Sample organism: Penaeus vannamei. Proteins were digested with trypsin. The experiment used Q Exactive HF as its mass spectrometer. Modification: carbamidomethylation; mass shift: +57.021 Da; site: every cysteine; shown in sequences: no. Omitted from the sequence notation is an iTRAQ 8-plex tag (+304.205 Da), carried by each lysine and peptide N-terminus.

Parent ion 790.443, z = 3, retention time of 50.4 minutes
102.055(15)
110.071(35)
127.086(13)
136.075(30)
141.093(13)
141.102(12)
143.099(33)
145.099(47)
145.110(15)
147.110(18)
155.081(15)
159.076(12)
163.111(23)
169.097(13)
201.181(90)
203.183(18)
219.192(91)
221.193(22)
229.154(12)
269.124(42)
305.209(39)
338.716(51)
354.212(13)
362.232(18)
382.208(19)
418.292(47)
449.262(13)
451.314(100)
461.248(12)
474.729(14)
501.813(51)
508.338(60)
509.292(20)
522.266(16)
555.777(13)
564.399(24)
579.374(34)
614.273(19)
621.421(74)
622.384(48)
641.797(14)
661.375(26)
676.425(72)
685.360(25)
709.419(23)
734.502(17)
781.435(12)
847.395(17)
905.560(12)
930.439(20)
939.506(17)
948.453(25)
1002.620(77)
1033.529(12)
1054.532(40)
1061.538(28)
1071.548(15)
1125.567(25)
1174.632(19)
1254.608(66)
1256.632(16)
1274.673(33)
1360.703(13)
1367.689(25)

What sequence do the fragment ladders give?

A precursor at m/z 790.443 with charge 3+ means a neutral mass of 2368.307 Da.

Beginning at water plus a proton (19.018), read the y ions from the C-terminus:
y1 451.314: +432.296 = K(+304.21)
y2 564.399: +113.085 = L/I
y3 621.421: +57.022 = G
y4 734.502: +113.081 = L/I
y6 905.560: +171.058 = possibly G + N
y7 1002.620: +97.060 = P
From the last y ion to the intact peptide (MH+): 1366.69 = a stretch of undetermined residues

From a start of one proton (1.007), the b ions read from the N-terminal end:
b1 362.232: +361.225 = G with the terminal +304.21
b3 622.384: +260.152 = possibly F + L/I
b4 709.419: +87.035 = S
b6 939.506: +230.087 = possibly E + T
b7 1054.532: +115.026 = D
b8 1125.567: +71.035 = A
b9 1254.608: +129.041 = E
b10 1367.689: +113.081 = L/I

Reading, N- to C-terminus: G<260.152>S<230.087>DAELP<171.058>LGLK (unresolved stretches are given as masses). L stands for leucine or isoleucine, which have the same mass.

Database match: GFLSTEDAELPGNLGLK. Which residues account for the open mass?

The gap of 260.152 is FL, calculated 260.152.
The gap of 230.087 is TE, calculated 230.090.
The gap of 171.058 is GN, calculated 171.064.
The whole peptide comes to 2368.310 Da, against 2368.307 measured.

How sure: very high, 99%
Explained peaks: imm E = 102.055, internal-PGN = 269.124, cleaved tag = 305.209, b1 = 362.232, internal-LPGN = 382.208, y1 = 451.314, y7^2 = 501.813, y2 = 564.399, y3 = 621.421, b3 = 622.384, b4 = 709.419, y4 = 734.502, y6 = 905.560, b6 = 939.506, y7 = 1002.620, b7 = 1054.532, b8 = 1125.567, b9 = 1254.608, b10 = 1367.689